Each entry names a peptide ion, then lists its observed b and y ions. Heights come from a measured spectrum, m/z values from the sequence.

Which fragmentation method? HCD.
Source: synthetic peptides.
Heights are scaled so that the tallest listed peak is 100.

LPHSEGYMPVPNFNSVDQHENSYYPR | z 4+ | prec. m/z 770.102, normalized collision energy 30
175.119 3 y1
272.172 11 y2
435.235 5 y3
506.731 10 b9++
598.298 3 y4
654.784 9 y10++
656.294 44 y16+++
685.330 11 y5
704.318 3 y11++
747.834 13 y12++
784.362 25 b7
799.373 9 y6
804.856 12 y13++
878.390 21 y14++
915.403 63 b8
928.416 19 y7
935.411 18 y15++
983.938 100 y16++
1065.475 14 y8
1081.998 5 y18++
1111.524 28 b10
1193.533 10 y9
1308.560 10 y10

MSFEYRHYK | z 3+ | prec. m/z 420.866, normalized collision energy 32
147.113 93 y1
219.080 10 b2
310.176 59 y2
383.703 31 y5++
447.235 24 y3
448.225 33 y6++
521.759 55 y7++
565.275 100 y8++
603.336 19 y4
766.399 61 y5
895.442 78 y6
1042.510 5 y7

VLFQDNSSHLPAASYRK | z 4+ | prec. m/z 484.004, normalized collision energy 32
147.113 4 y1
213.160 22 b2
277.158 1 y4++
396.722 42 y7++
453.264 4 y8++
466.277 2 y3
521.793 2 y9++
525.262 2 y14+++
553.309 12 y4
565.309 2 y10++
574.285 2 y15+++
608.825 4 y11++
624.346 16 y5
665.847 8 y12++
695.383 13 y6
723.360 49 y13++
787.390 15 y14++
792.436 100 y7
860.924 5 y15++
905.520 9 y8
1042.579 2 y9

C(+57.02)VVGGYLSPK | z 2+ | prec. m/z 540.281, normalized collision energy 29
147.113 3 y1
244.166 21 y2
260.106 55 b2
331.198 13 y3
359.175 9 b3
410.732 1 y8++
416.196 1 b4
444.282 2 y4
607.345 2 y5
636.281 1 b6
664.366 8 y6
721.388 55 y7
749.365 1 b7
820.456 100 y8
919.525 4 y9

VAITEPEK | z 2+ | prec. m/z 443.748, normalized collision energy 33
147.113 21 y1
171.113 52 b2
276.155 3 y2
284.197 2 b3
302.153 4 y5++
358.695 8 y6++
373.208 100 y3
502.251 15 y4
603.298 62 y5
716.383 76 y6
787.420 57 y7

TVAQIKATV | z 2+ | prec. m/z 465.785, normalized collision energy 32
118.086 12 y1
201.123 100 b2
219.134 10 y2
272.160 14 b3
290.171 2 y3
321.203 5 b6++
356.721 1 b7++
365.727 2 y7++
400.219 4 b4
407.245 1 b8++
418.266 57 y4
531.350 40 y5
641.398 8 b6
659.409 11 y6
712.435 20 b7
730.446 59 y7
813.483 2 b8
829.514 1 y8

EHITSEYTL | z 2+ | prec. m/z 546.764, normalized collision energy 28
132.102 64 y1
233.150 89 y2
267.109 28 b2
349.161 2 b6++
380.193 33 b3
396.213 4 y3
430.693 5 b7++
482.243 3 y8++
568.273 9 b5
697.315 86 b6
713.335 1 y6
860.378 100 b7
961.426 32 b8

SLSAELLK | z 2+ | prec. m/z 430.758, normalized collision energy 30
147.113 5 y1
201.123 20 b2
260.197 9 y2
288.155 2 b3
330.700 1 y6++
373.281 6 y3
387.242 1 y7++
488.235 1 b5
502.324 5 y4
573.361 9 y5
660.393 100 y6
773.477 2 y7

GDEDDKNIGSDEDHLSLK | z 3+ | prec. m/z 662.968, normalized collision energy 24
147.113 100 y1
173.056 58 b2
260.197 29 y2
347.229 42 y3
421.224 42 y7++
478.738 38 y8++
522.254 34 y9++
550.765 77 y10++
597.372 33 y5
607.307 36 y11++
664.328 99 y12++
728.376 57 y13++
774.290 60 b7
785.889 79 y14++
820.837 34 b15++
843.402 80 y15++
864.353 40 b16++
887.374 62 b8
907.924 69 y16++
920.895 35 b17++
944.396 39 b9
956.468 50 y8
1043.500 64 y9
1100.522 88 y10

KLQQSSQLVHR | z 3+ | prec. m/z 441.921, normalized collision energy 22
156.593 9 y2++
175.119 16 y1
206.127 15 y3++
242.186 16 b2
262.669 18 y4++
293.171 6 b5++
312.178 51 y2
326.698 8 y5++
370.214 7 y6++
400.717 9 b7++
411.246 100 y3
413.730 10 y7++
457.259 6 b8++
477.759 10 y8++
498.303 9 b4
524.330 78 y4
541.789 18 y9++
575.322 11 b10++
585.336 15 b5
598.331 37 y10++
652.389 22 y5
672.367 19 b6
739.421 6 y6
800.426 40 b7
913.510 12 b8
1012.579 5 b9

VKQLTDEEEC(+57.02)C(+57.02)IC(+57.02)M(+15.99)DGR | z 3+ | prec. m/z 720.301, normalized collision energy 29
175.119 11 y1
228.171 6 b2
232.140 25 y2
327.620 7 y5++
347.167 5 y3
384.162 7 y6++
464.178 6 y7++
469.313 5 b4
494.203 18 y4
536.761 4 b9++
544.193 14 y8++
570.361 4 b5
654.233 100 y5
685.388 5 b6
767.317 37 y6
814.430 5 b7
927.348 38 y7
943.473 12 b8
1072.516 13 b9
1087.379 19 y8
1216.421 5 y9
1392.577 5 b11

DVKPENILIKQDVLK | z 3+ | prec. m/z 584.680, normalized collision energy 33
147.113 30 y1
215.103 8 b2
260.197 17 y2
342.172 2 b6++
343.198 1 b3
359.265 12 y3
365.727 4 y6++
398.714 2 b7++
422.269 5 y7++
440.250 1 b4
474.292 7 y4
478.811 4 y8++
535.353 1 y9++
569.293 3 b5
592.374 7 y10++
602.351 17 y5
639.874 4 b11++
656.895 6 y11++
683.336 21 b6
705.422 100 y12++
730.446 32 y6
746.922 2 b13++
769.469 19 y13++
796.420 16 b7
803.464 1 b14++
843.530 30 y7
909.504 5 b8
956.614 18 y8
1022.588 4 b9
1069.698 3 y9
1183.741 4 y10
1278.742 1 b11
1312.783 1 y11
1409.836 1 y12

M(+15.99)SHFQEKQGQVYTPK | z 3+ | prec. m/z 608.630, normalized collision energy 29
147.113 32 y1
235.075 13 b2
244.166 100 y2
345.213 20 y3
372.134 14 b3
452.703 10 b7++
460.745 7 y8++
508.277 13 y4
516.732 17 b8++
519.202 11 b4
524.793 13 y9++
545.243 10 b9++
589.314 6 y10++
607.345 15 y5
647.261 24 b5
653.344 15 y11++
658.806 16 b11++
726.878 38 y12++
740.338 12 b12++
776.303 38 b6
790.862 16 b13++
792.425 56 y7
795.407 23 y13++
838.923 10 y14++
904.398 19 b7
920.484 26 y8
1089.478 5 b9

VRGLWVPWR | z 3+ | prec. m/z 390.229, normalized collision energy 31
175.119 32 y1
229.629 27 y3++
256.177 4 b2
306.684 5 b5++
313.198 3 b3
356.219 2 b6++
361.198 21 y2
426.282 21 b4
458.251 100 y3
535.306 1 y8++
557.319 4 y4
612.362 57 b5
711.430 4 b6